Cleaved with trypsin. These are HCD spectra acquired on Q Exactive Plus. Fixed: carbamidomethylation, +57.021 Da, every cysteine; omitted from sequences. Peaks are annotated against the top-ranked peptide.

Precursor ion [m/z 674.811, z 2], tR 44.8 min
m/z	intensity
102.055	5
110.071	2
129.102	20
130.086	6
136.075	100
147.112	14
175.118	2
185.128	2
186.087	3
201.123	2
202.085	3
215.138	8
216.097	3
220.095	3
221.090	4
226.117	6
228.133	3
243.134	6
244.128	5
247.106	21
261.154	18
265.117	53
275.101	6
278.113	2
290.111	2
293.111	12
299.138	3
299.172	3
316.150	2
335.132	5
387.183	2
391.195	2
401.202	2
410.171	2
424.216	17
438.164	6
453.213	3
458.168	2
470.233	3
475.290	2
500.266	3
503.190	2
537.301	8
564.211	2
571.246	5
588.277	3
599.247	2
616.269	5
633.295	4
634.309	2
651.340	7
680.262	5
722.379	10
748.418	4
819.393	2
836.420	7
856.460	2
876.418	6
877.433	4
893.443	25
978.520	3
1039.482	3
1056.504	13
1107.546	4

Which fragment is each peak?
y1 at 147.11 | y2 at 261.15 | y3 at 424.22 | y4 at 537.30 | y5 at 651.34 | y6 at 722.38 | y7 at 836.42 | y8 at 893.44 | y9 at 1056.50 | b2 at 293.11 | y1-H2O at 129.10 | y1-NH3 at 130.09 | y2-NH3 at 244.13 | y5-NH3 at 634.31 | y7-NH3 at 819.39 | y8-NH3 at 876.42 | y9-NH3 at 1039.48 | b2-H2O at 275.10 | b3-H2O at 438.16 | b6-H2O at 680.26 | a1 at 102.06 | a2 at 265.12 | int. NA at 186.09 | int. YG at 221.09 | int. NL at 228.13 | int. YN at 278.11 | int. ANL at 299.17 | int. YGN at 335.13 | int. NLY at 391.20 | Y immonium at 136.08

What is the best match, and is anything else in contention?
EYYGNANLYNK
Estimated probability: 99%

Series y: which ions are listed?
y1, y2, y3, y4, y5, y6, y7, y8 and y9.